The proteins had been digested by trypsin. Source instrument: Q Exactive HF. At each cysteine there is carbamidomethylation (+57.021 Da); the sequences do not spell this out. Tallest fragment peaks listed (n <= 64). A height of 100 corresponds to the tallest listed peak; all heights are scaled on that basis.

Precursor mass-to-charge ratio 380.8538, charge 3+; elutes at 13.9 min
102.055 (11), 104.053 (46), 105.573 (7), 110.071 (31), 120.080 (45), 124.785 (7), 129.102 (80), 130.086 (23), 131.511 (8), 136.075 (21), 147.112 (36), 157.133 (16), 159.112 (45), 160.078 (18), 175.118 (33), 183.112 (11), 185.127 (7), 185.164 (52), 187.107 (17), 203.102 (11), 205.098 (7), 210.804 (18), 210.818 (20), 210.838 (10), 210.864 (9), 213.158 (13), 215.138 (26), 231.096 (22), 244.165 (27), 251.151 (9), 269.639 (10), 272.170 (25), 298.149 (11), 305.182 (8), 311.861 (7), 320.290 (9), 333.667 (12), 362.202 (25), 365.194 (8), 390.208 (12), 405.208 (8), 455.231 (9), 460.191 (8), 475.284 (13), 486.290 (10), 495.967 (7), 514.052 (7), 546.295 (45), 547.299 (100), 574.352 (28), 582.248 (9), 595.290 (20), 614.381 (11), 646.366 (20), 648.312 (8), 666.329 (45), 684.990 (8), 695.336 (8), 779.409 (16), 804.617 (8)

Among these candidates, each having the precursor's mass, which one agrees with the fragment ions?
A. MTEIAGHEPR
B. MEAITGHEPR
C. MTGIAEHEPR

Answer: A

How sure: very strong, 99%
Peak identities:
102.055	E immonium
104.053	M immonium
110.071	H immonium
175.118	y1
205.098	a2
269.639	y4++
272.170	y2
298.149	y5++
333.667	y6++
390.208	y7++
595.290	y5
648.312	y6-H2O
666.329	y6
779.409	y7